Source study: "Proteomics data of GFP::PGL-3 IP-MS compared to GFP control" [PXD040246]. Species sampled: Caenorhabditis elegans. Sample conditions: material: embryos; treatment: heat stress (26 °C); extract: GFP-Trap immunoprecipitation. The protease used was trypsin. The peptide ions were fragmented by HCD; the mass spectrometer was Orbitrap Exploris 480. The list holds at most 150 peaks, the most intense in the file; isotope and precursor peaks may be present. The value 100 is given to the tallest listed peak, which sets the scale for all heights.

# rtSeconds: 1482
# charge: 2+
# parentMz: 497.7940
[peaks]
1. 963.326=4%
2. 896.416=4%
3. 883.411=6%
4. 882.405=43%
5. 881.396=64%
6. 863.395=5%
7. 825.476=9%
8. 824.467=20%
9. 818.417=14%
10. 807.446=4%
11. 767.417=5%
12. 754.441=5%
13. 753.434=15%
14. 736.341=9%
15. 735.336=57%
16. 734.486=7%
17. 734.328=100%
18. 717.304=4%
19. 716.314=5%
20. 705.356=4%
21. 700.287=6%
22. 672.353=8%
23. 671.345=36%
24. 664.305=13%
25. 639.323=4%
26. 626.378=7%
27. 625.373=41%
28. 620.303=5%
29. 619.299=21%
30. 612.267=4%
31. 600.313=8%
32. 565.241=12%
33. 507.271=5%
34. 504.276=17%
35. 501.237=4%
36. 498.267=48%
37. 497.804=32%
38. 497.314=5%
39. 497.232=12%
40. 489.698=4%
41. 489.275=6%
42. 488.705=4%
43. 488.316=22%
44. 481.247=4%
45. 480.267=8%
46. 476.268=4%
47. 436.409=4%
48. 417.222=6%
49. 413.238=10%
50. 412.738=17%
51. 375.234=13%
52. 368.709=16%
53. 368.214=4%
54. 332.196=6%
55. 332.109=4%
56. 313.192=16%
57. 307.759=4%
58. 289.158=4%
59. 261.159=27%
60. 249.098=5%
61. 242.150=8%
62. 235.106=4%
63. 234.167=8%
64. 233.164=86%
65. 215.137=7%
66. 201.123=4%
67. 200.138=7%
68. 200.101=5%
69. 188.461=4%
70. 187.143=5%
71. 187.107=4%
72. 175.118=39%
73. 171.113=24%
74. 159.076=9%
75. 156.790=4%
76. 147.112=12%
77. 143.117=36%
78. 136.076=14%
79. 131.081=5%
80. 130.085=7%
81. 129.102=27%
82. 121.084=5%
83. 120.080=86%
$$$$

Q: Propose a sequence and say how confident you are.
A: GLAQHLSIR
Estimated confidence: 0.99

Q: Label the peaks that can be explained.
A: 175.118 is y1 | 375.234 is y3 | 488.316 is y4 | 625.373 is y5 | 313.192 is y5^2 | 753.434 is y6 | 824.467 is y7 | 412.738 is y7^2 | 171.113 is b2 | 242.150 is b3 | 507.271 is b5 | 368.214 is y6-18^2 | 368.709 is y6-17^2 | 807.446 is y7-17 | 143.117 is a2 | 489.275 is precursor-17^2 | 413.238 is y7^2 M+1 | 626.378 is y5 M+1 | 754.441 is y6 M+1 | 825.476 is y7 M+1

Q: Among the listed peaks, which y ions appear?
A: y1, y3, y4, y5, y6 and y7.

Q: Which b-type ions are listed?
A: b2, b3 and b5.

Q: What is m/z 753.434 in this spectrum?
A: m/z 753.434 is identified as y6, representing the last 6 residues (QHLSIR), charge 1+.

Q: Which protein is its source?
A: Putative pachytene checkpoint protein 2 (pch-2, Q09535), residues 191 to 199.